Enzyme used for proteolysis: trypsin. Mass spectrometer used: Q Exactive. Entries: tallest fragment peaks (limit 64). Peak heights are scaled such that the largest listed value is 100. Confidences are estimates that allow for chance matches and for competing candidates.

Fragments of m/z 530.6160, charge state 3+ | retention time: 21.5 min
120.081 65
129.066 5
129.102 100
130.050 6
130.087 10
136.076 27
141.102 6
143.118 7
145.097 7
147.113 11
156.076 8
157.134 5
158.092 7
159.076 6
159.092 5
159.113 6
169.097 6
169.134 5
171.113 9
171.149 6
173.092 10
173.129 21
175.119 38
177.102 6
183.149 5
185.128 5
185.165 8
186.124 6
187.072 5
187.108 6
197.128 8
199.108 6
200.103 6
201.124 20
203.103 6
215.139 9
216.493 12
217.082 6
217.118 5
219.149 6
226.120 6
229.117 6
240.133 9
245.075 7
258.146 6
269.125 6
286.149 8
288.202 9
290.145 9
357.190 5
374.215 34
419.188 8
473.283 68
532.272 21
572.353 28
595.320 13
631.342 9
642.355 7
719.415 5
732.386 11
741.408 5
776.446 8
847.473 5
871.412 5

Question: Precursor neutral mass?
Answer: 1588.826 Da, i.e. (m/z − 1.00728) × 3.

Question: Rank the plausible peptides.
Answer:
1. IKEQDEAGFVVAQR	0.98

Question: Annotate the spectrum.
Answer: 120.08 imm F; 158.09 y1-NH3; 175.12 y1; 286.15 y2-NH3; 357.19 y3-NH3; 374.22 y3; 473.28 y4; 572.35 y5; 719.42 y6; 776.45 y7; 847.47 y8; 871.41 b8

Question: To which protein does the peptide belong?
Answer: Uncharacterized protein (AA0117_g2692, A0A177DSR9, Alternaria alternata), residues 132 to 145.

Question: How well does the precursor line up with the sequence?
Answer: Theoretical m/z 530.6142; mass error +3.3 ppm.

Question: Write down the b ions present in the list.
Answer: b8.

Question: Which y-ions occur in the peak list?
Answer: y1, y3, y4, y5, y6, y7 and y8.